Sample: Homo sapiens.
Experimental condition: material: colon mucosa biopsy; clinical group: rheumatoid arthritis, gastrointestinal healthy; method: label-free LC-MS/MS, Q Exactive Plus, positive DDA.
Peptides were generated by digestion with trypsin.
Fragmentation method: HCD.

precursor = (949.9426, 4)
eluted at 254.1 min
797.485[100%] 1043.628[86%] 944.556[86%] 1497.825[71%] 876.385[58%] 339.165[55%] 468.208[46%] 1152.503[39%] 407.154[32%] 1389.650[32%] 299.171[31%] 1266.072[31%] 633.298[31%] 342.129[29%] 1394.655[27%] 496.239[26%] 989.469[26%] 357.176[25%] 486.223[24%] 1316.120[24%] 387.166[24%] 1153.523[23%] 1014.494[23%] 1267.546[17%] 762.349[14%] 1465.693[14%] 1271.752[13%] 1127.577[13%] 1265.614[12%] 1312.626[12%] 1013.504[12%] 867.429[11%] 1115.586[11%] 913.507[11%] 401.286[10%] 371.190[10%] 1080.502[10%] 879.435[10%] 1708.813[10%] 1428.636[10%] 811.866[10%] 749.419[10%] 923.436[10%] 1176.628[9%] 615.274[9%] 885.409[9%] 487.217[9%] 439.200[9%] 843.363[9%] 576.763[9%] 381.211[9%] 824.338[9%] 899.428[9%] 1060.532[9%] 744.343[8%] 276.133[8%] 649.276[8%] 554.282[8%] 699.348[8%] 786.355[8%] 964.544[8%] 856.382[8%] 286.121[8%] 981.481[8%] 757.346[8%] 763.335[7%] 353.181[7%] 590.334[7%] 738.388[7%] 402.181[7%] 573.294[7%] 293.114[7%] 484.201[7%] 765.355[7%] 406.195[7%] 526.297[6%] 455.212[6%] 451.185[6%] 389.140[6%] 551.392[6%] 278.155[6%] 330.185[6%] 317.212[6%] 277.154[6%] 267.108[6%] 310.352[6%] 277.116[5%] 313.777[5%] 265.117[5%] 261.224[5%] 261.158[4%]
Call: ELNEYLEQFVGDQEAWHELAELYINEHDYAK selected as M+1
Confidence in the match: strong, 90%
Chemical formula: C172H243N41O57
Monoisotopic mass: 3794.7377 Da
Bond coverage: 15 of 30
Observed mass: 3795.741 Da (M+1 peak)
Order not fixed by the main ion series: E1-N3, L6-V10, G11-Q13, E14-L19, Y29-K31
Peak assignments:
- y(7), 876.385
- b(3)-H2O, 339.165
- b(4)-H2O, 468.208
- int NEY, 407.154
- b(21)^2+, 1266.072
- y(5), 633.298
- y(11), 1394.655
- y(4), 496.239
- y(8), 989.469
- b(3), 357.176
- b(4), 486.223
- int EAW, 387.166
- y(6), 762.349
- y(12), 1465.693
- b(10), 1265.614
- int LEQ, 371.190
- y(9)^2+, 576.763
- y(3), 381.211
- y(18)^3+, 744.343
- b(5), 649.276
- int LEQ-H2O, 353.181
- int EYL, 406.195